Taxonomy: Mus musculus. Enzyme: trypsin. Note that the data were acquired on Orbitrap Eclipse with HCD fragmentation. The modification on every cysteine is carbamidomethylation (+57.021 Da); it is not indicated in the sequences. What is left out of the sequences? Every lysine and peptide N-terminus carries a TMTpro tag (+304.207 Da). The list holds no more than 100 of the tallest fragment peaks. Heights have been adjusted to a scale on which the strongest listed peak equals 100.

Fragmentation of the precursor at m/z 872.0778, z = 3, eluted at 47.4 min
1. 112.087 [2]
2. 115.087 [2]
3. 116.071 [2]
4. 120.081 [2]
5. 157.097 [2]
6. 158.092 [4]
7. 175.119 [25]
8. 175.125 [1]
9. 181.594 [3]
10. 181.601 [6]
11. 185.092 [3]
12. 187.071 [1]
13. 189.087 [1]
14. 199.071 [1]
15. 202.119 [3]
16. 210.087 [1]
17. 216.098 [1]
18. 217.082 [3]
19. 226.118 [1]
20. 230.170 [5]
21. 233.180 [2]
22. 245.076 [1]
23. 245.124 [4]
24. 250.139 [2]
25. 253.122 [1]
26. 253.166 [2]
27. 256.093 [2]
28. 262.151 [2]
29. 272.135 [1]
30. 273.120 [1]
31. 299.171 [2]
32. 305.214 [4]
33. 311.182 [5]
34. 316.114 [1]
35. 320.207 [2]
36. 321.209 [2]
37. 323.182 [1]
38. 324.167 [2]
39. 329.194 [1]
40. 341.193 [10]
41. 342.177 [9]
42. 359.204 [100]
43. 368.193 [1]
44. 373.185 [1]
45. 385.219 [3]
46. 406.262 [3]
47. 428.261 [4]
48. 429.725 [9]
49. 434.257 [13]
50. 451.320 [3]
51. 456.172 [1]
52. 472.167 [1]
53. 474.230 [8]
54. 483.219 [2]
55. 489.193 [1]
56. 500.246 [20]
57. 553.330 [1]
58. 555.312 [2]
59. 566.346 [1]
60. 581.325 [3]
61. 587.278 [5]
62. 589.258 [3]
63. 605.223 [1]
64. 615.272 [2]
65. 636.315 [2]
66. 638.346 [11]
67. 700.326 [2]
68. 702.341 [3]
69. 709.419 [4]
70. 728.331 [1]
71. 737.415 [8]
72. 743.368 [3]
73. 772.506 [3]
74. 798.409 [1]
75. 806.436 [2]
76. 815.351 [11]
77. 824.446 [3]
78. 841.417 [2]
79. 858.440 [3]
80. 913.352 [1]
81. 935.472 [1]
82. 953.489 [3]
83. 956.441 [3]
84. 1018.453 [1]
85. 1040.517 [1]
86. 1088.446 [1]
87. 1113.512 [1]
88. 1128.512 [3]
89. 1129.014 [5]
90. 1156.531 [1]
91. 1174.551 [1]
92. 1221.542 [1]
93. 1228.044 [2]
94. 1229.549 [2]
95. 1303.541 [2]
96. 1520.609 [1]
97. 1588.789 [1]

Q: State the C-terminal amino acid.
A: It is arginine (R).

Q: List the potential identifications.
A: EFGVSESQGTDAEDLRDDPSR
Assignment confidence: 0.99

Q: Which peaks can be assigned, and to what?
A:
112.087	immonium R-NH3
120.081	immonium F
157.097	int(GV)
158.092	y1-NH3
175.119	y1
185.092	int(PS)
187.071	int(DA)
189.087	int(SE-CO)
199.071	int(SE-H2O)
216.098	int(SQ)
217.082	int(SE)
245.076	int(ED)
245.124	y2-NH3
262.151	y2
272.135	int(RD)
273.120	int(SQG)
305.214	tag ion
316.114	int(DAE)
341.193	y3-H2O
342.177	y3-NH3
359.204	y3
373.185	y6^2
385.219	int(DLR)
406.262	a1
429.725	y7^2
434.257	b1
474.230	y4
500.246	int(DLRD)
553.330	a2
581.325	b2
587.278	y10^2
589.258	y5
638.346	b3
709.419	a4
728.331	y6-NH3
737.415	b4
806.436	b5-H2O
824.446	b5
841.417	y7-NH3
858.440	y7
935.472	b6-H2O
953.489	b6
956.441	y8-NH3
1040.517	b7
1128.512	b18^2
1129.014	b18^2 isotope
1156.531	y10-NH3

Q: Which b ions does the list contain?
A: b1, b2, b3, b4, b5, b6, b7 and b18.

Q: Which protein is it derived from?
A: Transport and Golgi organization protein 1 homolog (Mia3, Q8BI84), residues 865 to 885.

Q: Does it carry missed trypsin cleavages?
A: 1; cleavage was missed after R16.